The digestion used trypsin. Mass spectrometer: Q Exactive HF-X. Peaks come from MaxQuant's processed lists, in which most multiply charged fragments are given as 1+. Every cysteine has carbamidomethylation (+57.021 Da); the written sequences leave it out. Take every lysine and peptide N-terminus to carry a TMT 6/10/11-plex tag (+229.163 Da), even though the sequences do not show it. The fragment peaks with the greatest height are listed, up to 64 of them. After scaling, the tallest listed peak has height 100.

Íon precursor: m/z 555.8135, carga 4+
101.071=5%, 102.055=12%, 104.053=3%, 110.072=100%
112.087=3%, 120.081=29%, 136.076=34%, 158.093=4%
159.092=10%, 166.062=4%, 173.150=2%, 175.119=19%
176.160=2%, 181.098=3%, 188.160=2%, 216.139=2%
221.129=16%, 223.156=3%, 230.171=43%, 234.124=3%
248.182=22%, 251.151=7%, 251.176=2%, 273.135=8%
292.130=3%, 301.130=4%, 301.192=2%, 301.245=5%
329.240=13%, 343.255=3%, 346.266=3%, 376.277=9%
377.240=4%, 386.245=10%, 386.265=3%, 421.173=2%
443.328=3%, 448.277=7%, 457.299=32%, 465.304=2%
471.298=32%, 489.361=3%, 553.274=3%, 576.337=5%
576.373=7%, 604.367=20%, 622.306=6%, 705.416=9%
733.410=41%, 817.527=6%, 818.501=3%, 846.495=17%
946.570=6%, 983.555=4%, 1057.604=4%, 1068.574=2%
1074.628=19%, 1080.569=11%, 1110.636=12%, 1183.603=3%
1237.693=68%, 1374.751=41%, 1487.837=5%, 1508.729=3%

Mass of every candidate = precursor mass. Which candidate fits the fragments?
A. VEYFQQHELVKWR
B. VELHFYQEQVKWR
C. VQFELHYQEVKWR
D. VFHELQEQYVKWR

Selected: C, VQFELHYQEVKWR. How many b and y ions match? 3 for A, 4 for B, 13 for C and 5 for D.

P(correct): 0.99
Explained peaks: 101.071: Imm-Q, 102.055: Imm-E, 110.072: Imm-H, 112.087: Imm-R-NH3, 120.081: Imm-F, 136.076: Imm-Y, 158.093: y1-NH3, 159.092: Imm-W, 175.119: y1, 223.156: int(LH-CO), 230.171: tag ion, 251.151: int(LH), 273.135: int(HY-CO), 292.130: int(YQ), 301.130: int(HY), 301.245: a1, 329.240: b1, 421.173: int(YQE), 457.299: b2, 576.373: a3, 604.367: b3, 705.416: a4, 733.410: b4, 817.527: y4, 818.501: a5, 846.495: b5, 946.570: y5, 983.555: b6, 1057.604: y6-NH3, 1074.628: y6, 1237.693: y7, 1374.751: y8, 1487.837: y9